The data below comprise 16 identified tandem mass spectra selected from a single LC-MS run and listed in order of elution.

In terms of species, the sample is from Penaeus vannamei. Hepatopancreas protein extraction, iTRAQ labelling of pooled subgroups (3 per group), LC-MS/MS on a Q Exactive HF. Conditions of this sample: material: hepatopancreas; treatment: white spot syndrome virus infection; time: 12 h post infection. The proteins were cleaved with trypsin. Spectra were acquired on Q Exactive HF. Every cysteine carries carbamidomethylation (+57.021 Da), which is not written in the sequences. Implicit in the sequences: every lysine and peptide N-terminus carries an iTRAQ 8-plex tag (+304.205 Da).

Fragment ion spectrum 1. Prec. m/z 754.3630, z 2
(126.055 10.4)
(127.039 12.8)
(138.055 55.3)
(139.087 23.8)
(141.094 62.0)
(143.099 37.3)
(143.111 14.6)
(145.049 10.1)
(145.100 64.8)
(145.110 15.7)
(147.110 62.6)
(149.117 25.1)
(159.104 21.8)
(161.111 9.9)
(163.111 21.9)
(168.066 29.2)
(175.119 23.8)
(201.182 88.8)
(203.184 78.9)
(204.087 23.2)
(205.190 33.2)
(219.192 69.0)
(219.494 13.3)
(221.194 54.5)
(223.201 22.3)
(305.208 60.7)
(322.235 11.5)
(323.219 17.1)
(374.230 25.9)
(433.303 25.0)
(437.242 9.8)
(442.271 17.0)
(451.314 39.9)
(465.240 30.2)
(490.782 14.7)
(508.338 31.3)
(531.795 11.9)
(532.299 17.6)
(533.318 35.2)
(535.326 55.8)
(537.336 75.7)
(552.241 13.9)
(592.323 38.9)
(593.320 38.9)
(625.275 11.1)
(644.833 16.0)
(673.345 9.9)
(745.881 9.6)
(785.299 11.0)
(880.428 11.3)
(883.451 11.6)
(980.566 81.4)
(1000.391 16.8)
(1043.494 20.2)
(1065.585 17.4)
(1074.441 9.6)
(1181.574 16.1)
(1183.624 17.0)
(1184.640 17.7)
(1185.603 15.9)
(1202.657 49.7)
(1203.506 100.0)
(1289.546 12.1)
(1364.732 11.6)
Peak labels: 451.314: y1 +K, 508.338: y2 +G, 883.451: y5 +CSQ, 1043.494: y6 +C, 465.240: b1 +C, 625.275: b2 +C, 785.299: b3 +C, 1000.391: b5 +SQ, 433.303: y1-H2O, 437.242: a1
Ranking:
* CCCSQGK (90%)
Precursor mass error: -5.8 ppm | Protein match: Putative fibrillin-2-like (C7M84_002386, A0A3R7PW33) | Organism: Penaeus vannamei | Order taken from the database: S4-Q5

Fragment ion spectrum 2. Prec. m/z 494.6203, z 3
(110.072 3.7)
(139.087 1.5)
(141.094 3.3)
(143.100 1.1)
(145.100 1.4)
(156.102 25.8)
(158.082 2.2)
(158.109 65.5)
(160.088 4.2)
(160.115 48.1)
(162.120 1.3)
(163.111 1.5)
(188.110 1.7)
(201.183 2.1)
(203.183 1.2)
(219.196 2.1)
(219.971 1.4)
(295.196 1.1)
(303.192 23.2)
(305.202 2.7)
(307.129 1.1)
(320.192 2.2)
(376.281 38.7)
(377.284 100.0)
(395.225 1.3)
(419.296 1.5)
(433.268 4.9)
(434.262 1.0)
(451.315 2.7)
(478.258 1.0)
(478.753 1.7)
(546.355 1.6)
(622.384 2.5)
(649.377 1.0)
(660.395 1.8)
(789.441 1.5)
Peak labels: 451.315: y1 +K, 622.384: y3 +GN, 433.268: b1 +Q, 546.355: b2 +L, 660.395: b3 +N, 789.441: b4 +E
Ranking:
* QLNEAGNK (90%)
Precursor mass error: -4.6 ppm | Order taken from the database: G6-N7

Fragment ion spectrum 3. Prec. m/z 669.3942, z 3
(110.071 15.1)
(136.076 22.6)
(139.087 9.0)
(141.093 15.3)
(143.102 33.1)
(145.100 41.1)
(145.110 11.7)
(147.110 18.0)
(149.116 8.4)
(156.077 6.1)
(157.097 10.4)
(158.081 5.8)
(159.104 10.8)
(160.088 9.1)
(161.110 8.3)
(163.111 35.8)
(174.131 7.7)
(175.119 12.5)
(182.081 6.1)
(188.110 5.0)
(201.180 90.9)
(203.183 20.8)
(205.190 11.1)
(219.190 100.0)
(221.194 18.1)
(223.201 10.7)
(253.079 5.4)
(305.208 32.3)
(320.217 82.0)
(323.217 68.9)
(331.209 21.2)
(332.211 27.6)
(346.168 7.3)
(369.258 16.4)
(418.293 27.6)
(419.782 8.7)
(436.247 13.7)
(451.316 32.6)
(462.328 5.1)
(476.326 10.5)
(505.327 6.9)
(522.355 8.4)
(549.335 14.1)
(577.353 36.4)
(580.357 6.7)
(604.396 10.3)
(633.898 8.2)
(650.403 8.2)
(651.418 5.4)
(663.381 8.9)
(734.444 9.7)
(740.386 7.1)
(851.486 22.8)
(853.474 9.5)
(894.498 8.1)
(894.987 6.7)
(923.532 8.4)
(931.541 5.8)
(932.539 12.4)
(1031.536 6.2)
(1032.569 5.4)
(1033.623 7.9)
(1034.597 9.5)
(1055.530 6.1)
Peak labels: 451.316: y1 +K, 580.357: y2 +E, 740.386: y3 +C, 853.474: y4 +L, 1055.530: y6 +SD, 369.258: b1^2 +K, 419.782: b2^2 +T, 476.326: b3^2 +L, 577.353: b5^2 +SD, 633.898: b6^2 +L, 663.381: precursor-H2O^3
Ranking:
* KTLSDLCEK (90%)
Precursor mass error: -1.9 ppm | Protein match: Lysine--tRNA ligase (C7M84_017524, A0A3R7QE51) | Organism: Penaeus vannamei | Order taken from the database: S4-D5

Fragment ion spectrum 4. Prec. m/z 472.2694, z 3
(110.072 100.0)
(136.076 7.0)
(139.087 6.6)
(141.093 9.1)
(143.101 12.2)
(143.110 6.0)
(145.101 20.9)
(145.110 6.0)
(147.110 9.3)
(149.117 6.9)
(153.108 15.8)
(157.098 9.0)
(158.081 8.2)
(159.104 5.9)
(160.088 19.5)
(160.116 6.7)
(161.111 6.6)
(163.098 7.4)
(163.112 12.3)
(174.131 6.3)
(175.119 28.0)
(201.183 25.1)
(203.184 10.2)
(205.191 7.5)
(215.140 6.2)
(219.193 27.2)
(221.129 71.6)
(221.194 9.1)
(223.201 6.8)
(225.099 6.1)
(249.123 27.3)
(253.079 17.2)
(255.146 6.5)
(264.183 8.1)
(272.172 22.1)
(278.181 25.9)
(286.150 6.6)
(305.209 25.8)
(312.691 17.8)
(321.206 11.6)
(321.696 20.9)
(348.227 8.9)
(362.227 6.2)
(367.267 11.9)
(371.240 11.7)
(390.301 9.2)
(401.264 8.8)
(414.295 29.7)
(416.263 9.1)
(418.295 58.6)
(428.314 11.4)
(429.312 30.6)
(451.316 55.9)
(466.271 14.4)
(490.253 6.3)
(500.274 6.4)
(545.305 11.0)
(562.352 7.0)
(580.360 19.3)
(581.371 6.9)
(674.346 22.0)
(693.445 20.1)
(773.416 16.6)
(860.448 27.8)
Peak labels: 175.119: y1 +R, 416.263: y3 +LQ, 545.305: y4 +E, 674.346: y5 +E, 773.416: y6 +V, 860.448: y7 +S, 418.295: b1 +I, 278.181: b2^2 +H, 321.696: b3^2 +S, 500.274: b6^2 +VEE, 286.150: y2-NH3, 490.253: y8-H2O^2, 312.691: b3-H2O^2, 362.227: b4-H2O^2, 390.301: a1, 466.271: precursor-H2O^3, 110.072: Imm-H
Ranking:
* IHSVEELQR (99%)
Precursor mass error: -1.3 ppm | Protein match: Putative tumor suppressor p53-binding protein 1 isoform X1 (C7M84_013237, A0A3R7QIL8) | Organism: Penaeus vannamei | Order taken from the database: L7-Q8

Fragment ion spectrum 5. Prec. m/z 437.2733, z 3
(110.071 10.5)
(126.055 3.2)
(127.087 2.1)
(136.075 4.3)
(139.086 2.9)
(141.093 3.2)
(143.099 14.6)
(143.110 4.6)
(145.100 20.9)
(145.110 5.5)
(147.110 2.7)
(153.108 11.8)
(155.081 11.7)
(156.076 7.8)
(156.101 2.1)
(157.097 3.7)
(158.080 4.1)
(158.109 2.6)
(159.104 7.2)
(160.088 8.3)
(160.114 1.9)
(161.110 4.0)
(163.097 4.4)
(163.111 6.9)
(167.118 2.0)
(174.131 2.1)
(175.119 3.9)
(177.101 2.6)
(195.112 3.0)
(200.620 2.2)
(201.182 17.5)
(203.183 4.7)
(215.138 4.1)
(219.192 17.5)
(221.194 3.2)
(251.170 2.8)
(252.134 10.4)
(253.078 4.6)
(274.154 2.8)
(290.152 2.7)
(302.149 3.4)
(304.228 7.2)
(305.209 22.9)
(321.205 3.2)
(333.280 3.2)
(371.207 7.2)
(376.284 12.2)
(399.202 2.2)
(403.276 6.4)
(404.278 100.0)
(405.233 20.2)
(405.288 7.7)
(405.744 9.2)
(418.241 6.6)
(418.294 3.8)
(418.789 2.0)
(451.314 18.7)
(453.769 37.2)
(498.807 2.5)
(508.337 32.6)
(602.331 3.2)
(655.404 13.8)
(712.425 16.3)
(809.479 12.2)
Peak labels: 451.314: y1 +K, 508.337: y2 +G, 712.425: y4 +GF, 809.479: y5 +P, 453.769: y6^2 +P, 404.278: b1 +V, 655.404: b4 +PPG, 376.284: a1, 127.087: int(PG-CO), 155.081: int(PG), 167.118: int(PP-CO), 195.112: int(PP), 252.134: int(PPG), 302.149: int(PGF), 399.202: int(PPGF), 305.209: cleaved tag
Ranking:
* VPPGFGK (99%)
Precursor mass error: -2.6 ppm | Protein match: Putative dimethylglycine dehydrogenase, mitochondrial-like (C7M84_014430, A0A3R7NV26) | Organism: Penaeus vannamei | Order taken from the database: none

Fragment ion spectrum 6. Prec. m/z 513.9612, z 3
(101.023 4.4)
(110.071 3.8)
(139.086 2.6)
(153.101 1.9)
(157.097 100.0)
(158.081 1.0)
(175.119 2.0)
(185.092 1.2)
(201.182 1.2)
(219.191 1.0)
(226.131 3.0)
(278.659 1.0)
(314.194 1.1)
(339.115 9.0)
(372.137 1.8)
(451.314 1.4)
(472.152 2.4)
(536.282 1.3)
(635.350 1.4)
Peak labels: 175.119: y1 +R, 536.282: y4 +FVD, 635.350: y5 +V, 278.659: b3^2 +HGG, 110.071: Imm-H
Ranking:
* HGGVLHVFVDR (90%)
Precursor mass error: -0.4 ppm | Protein match: Putative RNA-binding protein 39 isoform X7 (C7M84_021484, A0A423S9F2) | Organism: Penaeus vannamei | Order taken from the database: H1-G3, V4-H6, F8-D10

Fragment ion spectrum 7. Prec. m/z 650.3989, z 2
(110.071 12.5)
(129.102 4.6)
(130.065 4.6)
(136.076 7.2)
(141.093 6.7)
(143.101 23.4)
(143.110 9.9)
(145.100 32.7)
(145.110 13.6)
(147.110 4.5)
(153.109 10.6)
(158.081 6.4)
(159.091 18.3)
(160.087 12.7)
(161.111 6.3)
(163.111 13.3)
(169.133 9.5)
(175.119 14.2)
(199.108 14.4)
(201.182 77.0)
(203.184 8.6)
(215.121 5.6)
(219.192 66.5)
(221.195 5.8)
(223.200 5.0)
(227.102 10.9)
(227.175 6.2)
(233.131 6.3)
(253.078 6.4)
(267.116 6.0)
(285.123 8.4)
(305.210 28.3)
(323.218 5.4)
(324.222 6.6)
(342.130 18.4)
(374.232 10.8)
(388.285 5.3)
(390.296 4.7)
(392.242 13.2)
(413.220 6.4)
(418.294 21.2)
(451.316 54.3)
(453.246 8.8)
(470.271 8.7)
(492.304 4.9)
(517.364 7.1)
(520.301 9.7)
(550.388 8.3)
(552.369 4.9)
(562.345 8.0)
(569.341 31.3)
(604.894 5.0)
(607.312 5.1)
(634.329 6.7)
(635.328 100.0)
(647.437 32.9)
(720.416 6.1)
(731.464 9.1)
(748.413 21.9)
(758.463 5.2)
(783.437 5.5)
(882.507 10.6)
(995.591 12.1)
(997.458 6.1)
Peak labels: 175.119: y1 +R, 470.271: y4 +PPT, 569.341: y5 +V, 783.437: y7 +VD, 882.507: y8 +V, 418.294: b1 +I, 517.364: b2 +V, 731.464: b4 +VD, 453.246: y4-NH3, 390.296: a1
Ranking:
* IVVDVPPTR (90%)
Precursor mass error: -2.5 ppm | Protein match: Phenylalanine--tRNA ligase beta subunit (C7M84_008703, A0A3R7PPA5) | Organism: Penaeus vannamei | Order taken from the database: V3-D4, P6-T8

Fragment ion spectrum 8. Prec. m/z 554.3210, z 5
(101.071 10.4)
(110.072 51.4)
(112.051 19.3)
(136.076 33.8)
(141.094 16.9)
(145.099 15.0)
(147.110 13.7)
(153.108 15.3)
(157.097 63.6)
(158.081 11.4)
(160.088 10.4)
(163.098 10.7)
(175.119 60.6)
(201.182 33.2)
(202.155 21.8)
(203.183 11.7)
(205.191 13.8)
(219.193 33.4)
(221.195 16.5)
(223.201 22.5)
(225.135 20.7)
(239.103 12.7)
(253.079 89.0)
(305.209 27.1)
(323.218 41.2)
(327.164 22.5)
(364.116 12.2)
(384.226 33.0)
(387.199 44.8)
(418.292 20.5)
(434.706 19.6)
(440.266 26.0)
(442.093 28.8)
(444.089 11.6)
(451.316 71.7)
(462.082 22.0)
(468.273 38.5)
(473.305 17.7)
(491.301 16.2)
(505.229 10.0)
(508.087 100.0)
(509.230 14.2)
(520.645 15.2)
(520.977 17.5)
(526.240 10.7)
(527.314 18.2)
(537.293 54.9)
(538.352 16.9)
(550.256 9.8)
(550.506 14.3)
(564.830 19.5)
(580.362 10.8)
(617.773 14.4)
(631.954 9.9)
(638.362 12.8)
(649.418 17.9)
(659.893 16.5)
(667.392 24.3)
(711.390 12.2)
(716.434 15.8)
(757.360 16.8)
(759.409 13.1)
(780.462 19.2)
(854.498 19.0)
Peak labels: 451.316: y1 +K, 580.362: y2 +E, 667.392: y3 +S, 473.305: b3^2 +KAH, 659.893: b6^2 +IME, 440.266: b6^3, 716.434: b7^2 +I, 780.462: b8^2 +Q, 520.645: b8^3, 101.071: Imm-Q, 110.072: Imm-H, 520.977: b8^3+i
Ranking:
* KAHIMEIQLNGGTVSEK (90%)
Precursor mass error: -5.2 ppm | Protein match: Ribosomal protein L3 (C7M84_022333, A0A3R7PW55) | Organism: Penaeus vannamei | Order taken from the database: K1-H3, I4-E6, L9-V14

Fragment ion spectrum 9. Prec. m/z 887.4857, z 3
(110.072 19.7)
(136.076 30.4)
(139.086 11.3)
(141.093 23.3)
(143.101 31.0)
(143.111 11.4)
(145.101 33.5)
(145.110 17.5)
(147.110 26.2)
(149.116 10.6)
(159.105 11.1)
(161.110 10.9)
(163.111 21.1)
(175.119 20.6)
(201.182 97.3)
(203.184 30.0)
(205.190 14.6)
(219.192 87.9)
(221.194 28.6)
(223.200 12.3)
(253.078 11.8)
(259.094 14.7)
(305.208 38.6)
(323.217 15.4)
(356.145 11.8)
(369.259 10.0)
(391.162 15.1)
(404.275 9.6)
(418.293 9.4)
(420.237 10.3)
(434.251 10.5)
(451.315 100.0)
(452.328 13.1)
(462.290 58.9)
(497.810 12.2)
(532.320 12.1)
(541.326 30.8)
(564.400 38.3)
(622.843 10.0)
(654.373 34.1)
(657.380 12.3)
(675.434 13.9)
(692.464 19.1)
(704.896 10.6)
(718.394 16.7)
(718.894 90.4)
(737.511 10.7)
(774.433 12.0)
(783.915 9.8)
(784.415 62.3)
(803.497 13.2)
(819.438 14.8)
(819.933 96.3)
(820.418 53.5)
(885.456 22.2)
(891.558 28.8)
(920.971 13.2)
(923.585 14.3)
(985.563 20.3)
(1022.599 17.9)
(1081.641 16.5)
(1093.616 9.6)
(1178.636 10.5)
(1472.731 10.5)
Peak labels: 451.315: y1 +K, 564.400: y2 +L, 692.464: y3 +Q, 891.558: y5 +AQ, 1022.599: y6 +M, 737.511: b1 +K, 369.259: b1^2, 923.585: b3 +AD, 462.290: b3^2, 497.810: b4^2 +A, 1081.641: b5 +S, 541.326: b5^2, 654.373: b7^2 +PE, 718.894: b8^2 +E, 784.415: b9^2 +M, 819.933: b10^2 +A, 885.456: b11^2 +M, 920.971: b12^2 +A, 675.434: y3-NH3, 803.497: y4-NH3, 532.320: b5-H2O^2, 259.094: int(EE), 356.145: int(PEE)
Ranking:
* KADASPEEMAMAQQLK (99%)
Precursor mass error: -3.3 ppm | Protein match: 60S ribosomal protein L13 (C7M84_007425, A0A423UAM6) | Organism: Penaeus vannamei | Order taken from the database: A2-D3, P6-E7

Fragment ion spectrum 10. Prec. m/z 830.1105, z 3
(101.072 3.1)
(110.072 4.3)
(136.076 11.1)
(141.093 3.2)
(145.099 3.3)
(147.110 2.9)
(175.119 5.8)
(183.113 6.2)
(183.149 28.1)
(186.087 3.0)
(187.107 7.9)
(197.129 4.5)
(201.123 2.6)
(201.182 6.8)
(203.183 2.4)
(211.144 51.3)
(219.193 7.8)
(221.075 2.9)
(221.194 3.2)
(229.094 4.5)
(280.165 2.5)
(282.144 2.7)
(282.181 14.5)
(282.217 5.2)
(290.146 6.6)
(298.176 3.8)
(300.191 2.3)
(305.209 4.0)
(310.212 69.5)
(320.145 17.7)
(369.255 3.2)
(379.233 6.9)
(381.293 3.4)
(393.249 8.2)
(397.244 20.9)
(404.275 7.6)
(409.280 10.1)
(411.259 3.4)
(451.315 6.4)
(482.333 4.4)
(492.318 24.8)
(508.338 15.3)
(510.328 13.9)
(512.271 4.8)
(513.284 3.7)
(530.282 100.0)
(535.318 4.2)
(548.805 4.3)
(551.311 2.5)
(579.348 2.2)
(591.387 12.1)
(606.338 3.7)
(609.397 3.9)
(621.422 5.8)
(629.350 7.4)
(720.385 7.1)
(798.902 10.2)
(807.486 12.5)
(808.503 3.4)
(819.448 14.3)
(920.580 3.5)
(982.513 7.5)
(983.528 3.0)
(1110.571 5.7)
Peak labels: 451.315: y1 +K, 508.338: y2 +G, 621.422: y3 +I, 807.486: y5 +GE, 606.338: b3 +SVD, 720.385: b4 +N, 819.448: b5 +V, 982.513: b6 +Y, 1110.571: b7 +Q, 101.072: Imm-Q, 136.076: Imm-Y
Ranking:
* SVDNVYQGDGTQLGEIGK (90%)
Precursor mass error: +1.2 ppm | Protein match: Transmembrane protein 199 (C7M84_000775, A0A423TVL6) | Organism: Penaeus vannamei | Order taken from the database: S1-D3, G8-L13, G14-E15

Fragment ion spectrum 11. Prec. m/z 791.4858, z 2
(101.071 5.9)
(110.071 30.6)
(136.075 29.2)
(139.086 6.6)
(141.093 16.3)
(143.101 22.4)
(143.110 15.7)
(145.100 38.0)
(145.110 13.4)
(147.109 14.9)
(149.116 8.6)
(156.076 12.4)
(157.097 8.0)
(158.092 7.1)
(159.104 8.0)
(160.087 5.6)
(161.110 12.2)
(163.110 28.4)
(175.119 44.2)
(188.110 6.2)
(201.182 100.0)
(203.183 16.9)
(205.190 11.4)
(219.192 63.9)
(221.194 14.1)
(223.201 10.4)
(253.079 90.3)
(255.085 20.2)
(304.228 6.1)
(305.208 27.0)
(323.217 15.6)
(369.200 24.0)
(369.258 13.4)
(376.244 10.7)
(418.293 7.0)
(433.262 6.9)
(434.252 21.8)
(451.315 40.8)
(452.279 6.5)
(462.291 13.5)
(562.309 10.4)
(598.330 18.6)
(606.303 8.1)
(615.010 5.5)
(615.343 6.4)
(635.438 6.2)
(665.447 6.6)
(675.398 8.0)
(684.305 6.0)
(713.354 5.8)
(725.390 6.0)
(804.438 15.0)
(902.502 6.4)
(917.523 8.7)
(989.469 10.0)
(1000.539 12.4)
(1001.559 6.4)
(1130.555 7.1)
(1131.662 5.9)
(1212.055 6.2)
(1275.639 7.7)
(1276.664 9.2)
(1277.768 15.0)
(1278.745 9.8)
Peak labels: 451.315: y1 +K, 665.447: y3 +TI, 434.252: b1 +E, 562.309: b2 +Q, 675.398: b3 +L, 804.438: b4 +E, 917.523: b5 +I, 1131.662: b7 +TI, 1001.559: b6-NH3, 101.071: Imm-Q
Ranking:
* EQLEITIK (90%)
Precursor mass error: -1.8 ppm | Order taken from the database: T6-I7

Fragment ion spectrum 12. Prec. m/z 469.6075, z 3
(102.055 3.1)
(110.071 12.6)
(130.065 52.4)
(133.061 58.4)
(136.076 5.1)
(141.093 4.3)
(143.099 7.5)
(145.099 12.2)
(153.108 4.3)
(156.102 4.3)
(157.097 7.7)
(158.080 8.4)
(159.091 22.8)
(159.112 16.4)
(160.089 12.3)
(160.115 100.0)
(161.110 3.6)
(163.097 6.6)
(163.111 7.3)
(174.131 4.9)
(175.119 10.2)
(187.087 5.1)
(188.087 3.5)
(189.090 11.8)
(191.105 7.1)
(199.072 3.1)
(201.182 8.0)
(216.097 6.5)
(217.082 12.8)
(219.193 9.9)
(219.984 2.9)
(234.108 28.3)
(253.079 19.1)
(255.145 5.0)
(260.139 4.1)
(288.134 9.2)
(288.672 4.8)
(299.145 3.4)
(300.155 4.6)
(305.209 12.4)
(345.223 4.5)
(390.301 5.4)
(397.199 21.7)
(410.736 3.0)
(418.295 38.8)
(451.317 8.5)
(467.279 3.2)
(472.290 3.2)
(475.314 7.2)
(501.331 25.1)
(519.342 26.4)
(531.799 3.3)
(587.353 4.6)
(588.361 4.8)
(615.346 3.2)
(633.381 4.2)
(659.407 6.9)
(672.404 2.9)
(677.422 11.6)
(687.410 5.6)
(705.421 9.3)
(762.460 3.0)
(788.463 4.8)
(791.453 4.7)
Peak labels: 175.119: y1 +R, 345.223: y3 +IG, 587.353: y5 +LE, 288.672: b2^2 +RD, 410.736: b4^2 +LM, 467.279: b5^2 +L, 531.799: b6^2 +E, 672.404: b3-NH3, 102.055: Imm-E
Ranking:
* RDLMLEIGR (90%)
Precursor mass error: -0.8 ppm | Protein match: Uncharacterized protein (C7M84_014276, A0A3R7LY19) | Organism: Penaeus vannamei | Order taken from the database: R1-D2, L3-M4, I7-G8

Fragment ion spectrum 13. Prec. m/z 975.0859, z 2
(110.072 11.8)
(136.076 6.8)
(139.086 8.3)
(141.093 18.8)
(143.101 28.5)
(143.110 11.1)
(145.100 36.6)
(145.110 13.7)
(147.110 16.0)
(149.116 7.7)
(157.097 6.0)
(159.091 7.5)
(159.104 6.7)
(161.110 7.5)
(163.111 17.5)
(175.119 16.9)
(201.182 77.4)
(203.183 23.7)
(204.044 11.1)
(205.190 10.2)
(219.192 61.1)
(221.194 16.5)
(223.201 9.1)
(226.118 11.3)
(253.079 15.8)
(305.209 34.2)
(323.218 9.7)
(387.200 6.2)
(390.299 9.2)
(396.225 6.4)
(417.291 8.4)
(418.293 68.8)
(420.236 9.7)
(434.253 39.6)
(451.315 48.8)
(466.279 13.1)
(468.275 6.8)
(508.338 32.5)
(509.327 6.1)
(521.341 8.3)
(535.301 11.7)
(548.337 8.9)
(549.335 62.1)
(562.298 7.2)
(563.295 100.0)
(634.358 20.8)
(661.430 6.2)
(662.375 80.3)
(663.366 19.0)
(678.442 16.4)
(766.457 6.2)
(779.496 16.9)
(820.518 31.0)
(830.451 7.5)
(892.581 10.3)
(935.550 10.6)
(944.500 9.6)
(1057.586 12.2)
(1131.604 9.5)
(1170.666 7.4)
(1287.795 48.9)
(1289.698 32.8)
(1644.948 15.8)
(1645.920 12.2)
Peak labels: 451.315: y1 +K, 508.338: y2 +G, 678.442: y4 +GI, 779.496: y5 +T, 892.581: y6 +I, 1287.795: y11, 434.253: b1 +E, 563.295: b2 +E, 662.375: b3 +V, 830.451: b5 +PA, 944.500: b7 +GG, 1057.586: b8 +I, 1170.666: b9 +I, 661.430: y4-NH3, 535.301: a2, 226.118: int(PAG), 396.225: int(PAGGI)
Ranking:
* EEVPAGGIITGIGK (99%)
Precursor mass error: +6.0 ppm | Protein match: Probable methylcrotonoyl-CoA carboxylase beta chain, mitochondrial (C7M84_013639, A0A3R7M697) | Organism: Penaeus vannamei | Order taken from the database: P4-A5, G11-I12
Probably mixed in: LMLPQEDGLAQK, charge 2, m/z 976.06; its peaks: 549.335: b2, 820.518: y5, 935.550: y6, 1131.604: b7, 1289.698: y9

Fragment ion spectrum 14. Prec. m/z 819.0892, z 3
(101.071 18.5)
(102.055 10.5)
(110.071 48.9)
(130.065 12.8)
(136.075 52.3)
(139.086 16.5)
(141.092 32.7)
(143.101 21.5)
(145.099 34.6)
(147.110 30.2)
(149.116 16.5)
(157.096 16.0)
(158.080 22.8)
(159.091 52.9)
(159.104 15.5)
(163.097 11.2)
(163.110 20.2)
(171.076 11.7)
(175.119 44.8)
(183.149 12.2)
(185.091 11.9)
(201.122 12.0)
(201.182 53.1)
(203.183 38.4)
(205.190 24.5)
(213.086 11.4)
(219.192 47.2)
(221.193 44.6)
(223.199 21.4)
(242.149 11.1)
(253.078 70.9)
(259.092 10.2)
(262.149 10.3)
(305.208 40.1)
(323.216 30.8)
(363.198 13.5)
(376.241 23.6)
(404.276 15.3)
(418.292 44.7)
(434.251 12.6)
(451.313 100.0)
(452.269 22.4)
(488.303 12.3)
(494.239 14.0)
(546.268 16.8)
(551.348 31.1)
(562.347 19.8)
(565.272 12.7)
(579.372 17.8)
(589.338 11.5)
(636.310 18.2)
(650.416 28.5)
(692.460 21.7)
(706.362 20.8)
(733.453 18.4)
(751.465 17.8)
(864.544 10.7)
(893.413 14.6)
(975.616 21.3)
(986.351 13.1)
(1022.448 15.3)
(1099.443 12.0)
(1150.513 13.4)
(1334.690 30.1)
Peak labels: 175.119: y1 +R, 262.149: y2 +S, 363.198: y3 +T, 494.239: y4 +M, 565.272: y5 +A, 636.310: y6 +A, 893.413: y8 +QE, 1022.448: y9 +E, 1150.513: y10 +Q, 551.348: b2 +FV, 650.416: b3 +V, 751.465: b4 +T, 864.544: b5 +L, 733.453: b4-H2O, 101.071: Imm-Q, 102.055: Imm-E
Ranking:
* FVVTLQNAQQEQEAAMTSR (99%)
Precursor mass error: -0.9 ppm | Protein match: Uncharacterized protein (C7M84_025519, A0A3R7QX24) | Organism: Penaeus vannamei | Order taken from the database: F1-V2, Q6-Q9, Q12-E13

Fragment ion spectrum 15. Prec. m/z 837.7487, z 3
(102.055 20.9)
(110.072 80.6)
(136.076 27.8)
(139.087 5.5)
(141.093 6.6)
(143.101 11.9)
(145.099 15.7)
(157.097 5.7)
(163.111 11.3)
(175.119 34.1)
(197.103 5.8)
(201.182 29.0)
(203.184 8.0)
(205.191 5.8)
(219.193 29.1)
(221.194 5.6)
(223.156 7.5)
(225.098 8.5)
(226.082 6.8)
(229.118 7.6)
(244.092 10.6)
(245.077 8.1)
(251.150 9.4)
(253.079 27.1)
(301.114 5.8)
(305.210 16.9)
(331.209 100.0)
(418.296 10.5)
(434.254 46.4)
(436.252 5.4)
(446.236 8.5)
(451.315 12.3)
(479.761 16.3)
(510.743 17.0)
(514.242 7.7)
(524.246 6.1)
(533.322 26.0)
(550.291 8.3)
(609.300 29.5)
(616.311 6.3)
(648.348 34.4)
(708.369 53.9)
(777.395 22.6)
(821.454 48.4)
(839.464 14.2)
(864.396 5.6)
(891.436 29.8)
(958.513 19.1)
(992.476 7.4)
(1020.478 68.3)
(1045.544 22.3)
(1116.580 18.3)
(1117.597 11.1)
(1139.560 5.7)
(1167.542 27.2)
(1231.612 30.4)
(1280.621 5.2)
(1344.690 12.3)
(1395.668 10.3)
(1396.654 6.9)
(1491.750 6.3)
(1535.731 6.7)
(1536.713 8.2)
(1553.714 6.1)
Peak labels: 175.119: y1 +R, 331.209: y3 +GV, 446.236: y4 +D, 609.300: y5 +Y, 708.369: y6 +V, 821.454: y7 +L, 958.513: y8 +H, 479.761: y8^2, 1045.544: y9 +S, 1116.580: y10 +A, 1231.612: y11 +D, 616.311: y11^2, 1344.690: y12 +I, 1491.750: y13 +F, 434.254: b1 +E, 533.322: b2 +V, 648.348: b3 +D, 777.395: b4 +E, 891.436: b5 +N, 1020.478: b6 +E, 1167.542: b7 +F, 1280.621: b8 +I, 1395.668: b9 +D, 1553.714: b11 +AS, 1535.731: b11-H2O, 1536.713: b11-NH3, 1139.560: a7, 157.097: int(GV), 197.103: int(SH-CO), 223.156: int(HL-CO), 225.098: int(SH), 226.082: int(EN-H2O), 229.118: int(ID), 244.092: int(EN), 245.077: int(DE), 251.150: int(HL), 102.055: Imm-E, 110.072: Imm-H, 136.076: Imm-Y
Ranking:
* EVDENEFIDASHLVYDGVR (99%)
Precursor mass error: +0.4 ppm | Order taken from the database: G17-V18

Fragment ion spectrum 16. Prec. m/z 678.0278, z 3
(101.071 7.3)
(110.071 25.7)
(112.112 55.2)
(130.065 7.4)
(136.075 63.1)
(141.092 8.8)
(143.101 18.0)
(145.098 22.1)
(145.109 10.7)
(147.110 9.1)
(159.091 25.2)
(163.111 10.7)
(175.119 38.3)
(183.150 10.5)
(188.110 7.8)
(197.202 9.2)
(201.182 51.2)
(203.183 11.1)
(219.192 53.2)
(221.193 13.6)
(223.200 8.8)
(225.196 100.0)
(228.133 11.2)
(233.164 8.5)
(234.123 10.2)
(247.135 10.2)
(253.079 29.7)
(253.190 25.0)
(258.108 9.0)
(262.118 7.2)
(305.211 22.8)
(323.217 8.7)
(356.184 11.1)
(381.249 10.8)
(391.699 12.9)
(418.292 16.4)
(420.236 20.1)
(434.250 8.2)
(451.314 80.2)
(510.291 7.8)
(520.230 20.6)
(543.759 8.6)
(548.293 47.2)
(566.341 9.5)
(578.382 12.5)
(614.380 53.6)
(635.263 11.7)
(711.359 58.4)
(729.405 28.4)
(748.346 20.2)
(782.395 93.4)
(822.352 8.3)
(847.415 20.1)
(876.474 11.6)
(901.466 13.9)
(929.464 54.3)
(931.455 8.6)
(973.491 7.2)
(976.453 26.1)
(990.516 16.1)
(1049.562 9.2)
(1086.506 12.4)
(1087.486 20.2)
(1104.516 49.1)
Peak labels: 451.314: y1 +K, 614.380: y2 +Y, 729.405: y3 +D, 876.474: y4 +F, 990.516: y5 +N, 420.236: b1 +D, 548.293: b3 +GA, 711.359: b4 +Y, 782.395: b5 +A, 929.464: b6 +F, 973.491: y5-NH3, 901.466: a6, 136.075: Imm-Y, 305.211: cleaved tag
Ranking:
* DGAYAFINFDYK (99%)
Precursor mass error: +2.6 ppm | Order taken from the database: G2-A3